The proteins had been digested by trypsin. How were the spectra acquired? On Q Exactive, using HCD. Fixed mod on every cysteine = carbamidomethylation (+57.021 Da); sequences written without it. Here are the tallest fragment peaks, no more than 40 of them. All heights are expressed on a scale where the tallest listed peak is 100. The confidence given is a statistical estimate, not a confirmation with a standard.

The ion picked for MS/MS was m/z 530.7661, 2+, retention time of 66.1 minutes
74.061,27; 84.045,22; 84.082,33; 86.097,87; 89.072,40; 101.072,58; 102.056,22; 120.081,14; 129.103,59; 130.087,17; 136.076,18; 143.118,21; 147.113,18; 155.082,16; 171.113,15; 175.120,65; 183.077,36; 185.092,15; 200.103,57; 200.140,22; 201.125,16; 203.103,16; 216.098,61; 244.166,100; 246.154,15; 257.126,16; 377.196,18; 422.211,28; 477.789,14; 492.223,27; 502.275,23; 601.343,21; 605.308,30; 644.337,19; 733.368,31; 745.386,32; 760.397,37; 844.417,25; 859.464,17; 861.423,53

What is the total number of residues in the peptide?
9 amino acid residues.

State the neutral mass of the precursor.
1059.518 Da, the result of (m/z minus 1.00728) times 2.

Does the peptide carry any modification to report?
Affirmative: deamidation on N6.

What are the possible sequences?
#1 AQQQLN(+0.98)MAR, probability 99%

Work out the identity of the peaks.
84.045 = imm. Q-NH3, 86.097 = imm. L/I, 101.072 = imm. Q, 175.120 = y1, 183.077 = b2-NH3, 200.103 = b2, 246.154 = y2, 377.196 = y3, 492.223 = y4, 605.308 = y5, 733.368 = y6, 861.423 = y7

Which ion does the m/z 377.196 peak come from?
m/z 377.196 is due to y3, that is, the last 3 residues (MAR), charge 1+.

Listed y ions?
y1, y2, y3, y4, y5, y6 and y7.

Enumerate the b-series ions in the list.
b2.

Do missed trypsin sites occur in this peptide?
No, none.